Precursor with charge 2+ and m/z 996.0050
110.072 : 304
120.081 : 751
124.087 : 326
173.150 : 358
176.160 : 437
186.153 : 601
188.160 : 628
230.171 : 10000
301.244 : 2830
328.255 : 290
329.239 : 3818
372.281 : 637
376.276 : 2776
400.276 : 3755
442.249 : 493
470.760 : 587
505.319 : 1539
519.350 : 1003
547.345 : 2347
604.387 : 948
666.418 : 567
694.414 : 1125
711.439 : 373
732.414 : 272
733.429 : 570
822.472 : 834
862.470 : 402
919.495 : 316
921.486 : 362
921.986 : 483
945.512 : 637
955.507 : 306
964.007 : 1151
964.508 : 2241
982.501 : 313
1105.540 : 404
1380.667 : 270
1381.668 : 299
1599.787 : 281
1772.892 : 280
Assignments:
- 376.28: y(1)
- 505.32: y(2)
- 604.39: y(3)
- 733.43: y(4)
- 862.47: y(5)
- 329.24: b(1)
- 400.28: b(2)
- 547.35: b(3)
- 694.41: b(4)
- 822.47: b(5)
- 982.50: b(6)
- 945.51: y(6)-64
- 1105.54: y(7)-64
- 1380.67: y(9)-64
- 301.24: a(1)
- 372.28: a(2)
- 519.35: a(3)
- 666.42: a(4)
- 964.01: precursor-64^2+
- 120.08: F immonium
- 230.17: whole tag
- 964.51: precursor-64^2+ isotope
- 1381.67: y(9)-64 isotope
Rank 1: [TMT6plex]-VAFFQC[Carbamidomethyl]M[Oxidation]EEVEK[TMT6plex] (0.99)
Formula: C83[13C]8H141N17[15N]2O26S2
Calculated mass: 1989.9946 Da
Error: +0.4 ppm
Share of listed intensity explained: 85%
Bond coverage: 11 of 11
Source protein: Myosin light chain kinase family member 4 (Mylk4, Q5SUV5)
Taxon: Mus musculus
Neutral mass: 1989.995 Da

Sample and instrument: Species sampled: Mus musculus. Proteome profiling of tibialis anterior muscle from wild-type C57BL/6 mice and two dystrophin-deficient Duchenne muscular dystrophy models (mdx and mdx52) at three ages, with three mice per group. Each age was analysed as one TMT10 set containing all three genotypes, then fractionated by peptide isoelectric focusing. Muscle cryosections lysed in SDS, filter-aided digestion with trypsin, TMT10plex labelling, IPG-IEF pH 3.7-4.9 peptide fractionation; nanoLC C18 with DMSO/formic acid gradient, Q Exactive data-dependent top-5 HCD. Recorded for this sample: strain: C57BL/6 background; material: tibialis anterior muscle; health: mixed: healthy and Duchenne muscular dystrophy models; multiplexed genotypes: wild type, mdx, mdx52 (3 mice each); fraction: IEF fraction 43. Proteolysis was carried out with trypsin. Run on Q Exactive, fragmented with HCD.